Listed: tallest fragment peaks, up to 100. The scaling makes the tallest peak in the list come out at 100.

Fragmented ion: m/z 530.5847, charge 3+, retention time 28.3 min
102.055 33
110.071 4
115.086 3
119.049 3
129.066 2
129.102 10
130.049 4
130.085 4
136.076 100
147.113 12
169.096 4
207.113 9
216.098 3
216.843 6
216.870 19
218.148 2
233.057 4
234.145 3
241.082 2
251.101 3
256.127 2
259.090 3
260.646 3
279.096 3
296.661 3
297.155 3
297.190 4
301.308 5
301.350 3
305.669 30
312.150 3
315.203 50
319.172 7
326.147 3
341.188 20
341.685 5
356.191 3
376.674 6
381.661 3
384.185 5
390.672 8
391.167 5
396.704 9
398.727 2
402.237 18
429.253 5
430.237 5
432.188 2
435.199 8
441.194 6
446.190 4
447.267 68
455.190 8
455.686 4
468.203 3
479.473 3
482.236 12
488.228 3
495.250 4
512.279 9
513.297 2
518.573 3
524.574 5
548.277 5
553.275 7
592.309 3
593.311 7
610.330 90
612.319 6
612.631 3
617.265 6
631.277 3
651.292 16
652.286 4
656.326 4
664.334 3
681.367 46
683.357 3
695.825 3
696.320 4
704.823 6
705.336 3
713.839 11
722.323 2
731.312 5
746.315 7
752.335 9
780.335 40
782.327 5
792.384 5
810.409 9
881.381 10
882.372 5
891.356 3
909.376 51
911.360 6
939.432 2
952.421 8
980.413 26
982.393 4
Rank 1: YDRICEEAYGRSK
Probability correct: 99%
Mods: none | Matched intensity: 68% | Backbone bonds with an ion: 11 of 12 | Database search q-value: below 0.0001 | Protein match: 2-oxoglutarate dehydrogenase-like, mitochondrial (Ogdhl, E9Q7L0) | Residues: 568-580 | Observed mass: 1588.732 Da | Order not fixed by the main ion series: G10-R11
Annotated peaks: 102.055 -> imm. E, 129.102 -> y1-H2O, 130.085 -> y1-NH3, 136.076 -> imm. Y, 147.113 -> y1, 233.057 -> internal CE, 234.145 -> y2, 241.082 -> internal EE-H2O, 251.101 -> a2, 259.090 -> internal EE, 279.096 -> b2, 296.661 -> y5-H2O++, 297.155 -> y5-NH3++, 305.669 -> y5++, 326.147 -> b5++, 341.188 -> y6++, 381.661 -> b6-H2O++, 390.672 -> b6++, 396.704 -> y7-H2O++, 429.253 -> y4-H2O, 430.237 -> y4-NH3, 435.199 -> b3, 446.190 -> b7-H2O++, 447.267 -> y4, 455.190 -> b7++, 488.228 -> internal DRIC, 524.574 -> parent-H2O+++, 548.277 -> b4, 610.330 -> y5, 651.292 -> b5, 656.326 -> y11++, 664.334 -> y6-NH3, 681.367 -> y6, 713.839 -> y12++, 722.323 -> b12++, 752.335 -> a6, 780.335 -> b6, 810.409 -> y7, 881.381 -> a7, 891.356 -> b7-H2O, 909.376 -> b7, 952.421 -> a8, 980.413 -> b8

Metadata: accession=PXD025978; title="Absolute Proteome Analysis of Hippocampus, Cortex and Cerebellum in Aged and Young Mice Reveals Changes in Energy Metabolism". Sample: Mus musculus. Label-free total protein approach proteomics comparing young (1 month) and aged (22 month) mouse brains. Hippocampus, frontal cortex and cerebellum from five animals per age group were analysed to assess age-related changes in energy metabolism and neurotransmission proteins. The sample: strain: C57BL/10J; extract: SDS lysate, MED FASP LysC and trypsin digest. Protease for the digest: trypsin. The spectra come from Q Exactive HF, and fragmentation was by HCD.